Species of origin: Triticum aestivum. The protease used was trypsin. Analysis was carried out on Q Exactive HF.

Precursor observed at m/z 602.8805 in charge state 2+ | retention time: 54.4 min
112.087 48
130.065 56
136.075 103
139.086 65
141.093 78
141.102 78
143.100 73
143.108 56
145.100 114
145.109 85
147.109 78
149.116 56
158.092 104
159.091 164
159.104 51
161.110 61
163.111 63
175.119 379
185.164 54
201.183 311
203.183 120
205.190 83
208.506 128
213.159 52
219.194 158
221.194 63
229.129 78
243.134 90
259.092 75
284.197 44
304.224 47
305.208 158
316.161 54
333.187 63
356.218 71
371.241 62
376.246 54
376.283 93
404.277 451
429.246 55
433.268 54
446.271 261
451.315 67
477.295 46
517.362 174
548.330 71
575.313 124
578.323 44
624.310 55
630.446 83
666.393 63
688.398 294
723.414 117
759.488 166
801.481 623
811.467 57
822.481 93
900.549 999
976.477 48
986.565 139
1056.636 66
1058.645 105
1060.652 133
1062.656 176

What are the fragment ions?
112.09 -> immonium R-NH3, 158.09 -> y1-NH3, 175.12 -> y1, 229.13 -> y2-NH3, 316.16 -> y3-NH3, 333.19 -> y3, 356.22 -> internal-ILE, 376.28 -> a1, 404.28 -> b1, 429.25 -> y4-NH3, 446.27 -> y4, 517.36 -> b2, 575.31 -> y5, 630.45 -> b3, 688.40 -> y6, 759.49 -> b4, 801.48 -> y7

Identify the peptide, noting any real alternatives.
- [iTRAQ8plex]-VILELSAR 0.98

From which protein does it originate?
Aldehyde dehydrogenase domain-containing protein (CFC21_102154, A0A9R1M4R5), residues 303 to 310; number of other genes with the same peptide: 4.

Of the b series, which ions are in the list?
b1, b2, b3 and b4.

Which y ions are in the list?
y1, y3, y4, y5, y6 and y7.

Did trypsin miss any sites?
Zero.